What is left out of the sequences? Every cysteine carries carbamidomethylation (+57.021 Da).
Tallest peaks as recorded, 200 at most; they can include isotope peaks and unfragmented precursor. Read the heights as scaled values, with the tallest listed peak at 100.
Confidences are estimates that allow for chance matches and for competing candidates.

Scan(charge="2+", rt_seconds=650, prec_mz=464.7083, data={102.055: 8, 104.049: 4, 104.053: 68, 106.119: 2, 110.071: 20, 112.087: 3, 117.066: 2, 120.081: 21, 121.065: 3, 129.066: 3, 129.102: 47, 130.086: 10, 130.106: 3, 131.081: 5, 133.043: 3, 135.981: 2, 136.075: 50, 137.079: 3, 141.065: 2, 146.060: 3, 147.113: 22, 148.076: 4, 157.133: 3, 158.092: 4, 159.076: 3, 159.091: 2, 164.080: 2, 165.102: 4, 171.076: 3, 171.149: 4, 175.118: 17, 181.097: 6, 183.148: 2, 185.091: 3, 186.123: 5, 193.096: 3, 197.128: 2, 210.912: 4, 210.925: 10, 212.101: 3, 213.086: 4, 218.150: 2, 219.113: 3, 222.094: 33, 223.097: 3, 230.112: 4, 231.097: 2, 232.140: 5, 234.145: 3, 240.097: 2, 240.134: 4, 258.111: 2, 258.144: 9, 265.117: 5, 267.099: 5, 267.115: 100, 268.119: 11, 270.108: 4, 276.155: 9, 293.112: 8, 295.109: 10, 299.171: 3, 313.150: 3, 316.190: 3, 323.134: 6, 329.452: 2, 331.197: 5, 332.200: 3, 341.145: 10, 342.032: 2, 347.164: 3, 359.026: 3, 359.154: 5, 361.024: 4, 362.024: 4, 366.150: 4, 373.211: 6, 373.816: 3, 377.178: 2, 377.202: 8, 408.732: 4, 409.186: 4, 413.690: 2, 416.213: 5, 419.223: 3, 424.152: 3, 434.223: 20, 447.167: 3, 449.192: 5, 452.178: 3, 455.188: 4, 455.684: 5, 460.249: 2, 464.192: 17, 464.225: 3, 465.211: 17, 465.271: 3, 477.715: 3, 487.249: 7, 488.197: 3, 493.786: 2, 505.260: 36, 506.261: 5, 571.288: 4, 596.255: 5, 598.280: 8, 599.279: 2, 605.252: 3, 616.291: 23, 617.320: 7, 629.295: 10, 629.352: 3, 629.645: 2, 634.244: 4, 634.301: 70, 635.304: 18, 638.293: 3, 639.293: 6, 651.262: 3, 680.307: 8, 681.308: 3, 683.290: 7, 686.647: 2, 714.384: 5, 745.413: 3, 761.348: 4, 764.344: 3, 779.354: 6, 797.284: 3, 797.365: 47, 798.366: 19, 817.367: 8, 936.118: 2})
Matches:
* MYEAGTEK: 0.99
Modifications: none
Bonds covered: 7 of 7
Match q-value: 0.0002
Source protein: 5'-nucleotidase (LOC116302708, A0A6P8IMA7)
Measured neutral mass: 927.402 Da
Marked peaks: 147.113 -> y1; 276.155 -> y2; 377.202 -> y3; 434.223 -> y4; 505.260 -> y5; 634.301 -> y6; 797.365 -> y7; 295.109 -> b2; 424.152 -> b3; 129.102 -> y1-H2O; 130.086 -> y1-NH3; 258.144 -> y2-H2O; 416.213 -> y4-H2O; 487.249 -> y5-H2O; 616.291 -> y6-H2O; 779.354 -> y7-H2O; 267.115 -> a2; 129.066 -> int. AG; 131.081 -> int. GT-CO; 141.065 -> int. GT-H2O; 159.076 -> int. GT; 212.101 -> int. AGT-H2O; 213.086 -> int. TE-H2O; 230.112 -> int. AGT; 231.097 -> int. TE; 265.117 -> int. YE-CO; 293.112 -> int. YE; 359.154 -> int. EAGT; 102.055 -> Imm-E; 104.053 -> Imm-M; 136.075 -> Imm-Y; 130.106 -> y1-H2O iso1; 137.079 -> Imm-Y iso1; 268.119 -> a2 iso1; 506.261 -> y5 iso1; 635.304 -> y6 iso1; 798.366 -> y7 iso1

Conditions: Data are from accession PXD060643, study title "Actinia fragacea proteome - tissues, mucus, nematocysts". Sample species: Actinia fragacea. Sample details: material: nematocysts; extract: SDT buffer protein extract, trypsin digest. The proteins underwent trypsin digestion. Recorded on Q Exactive HF.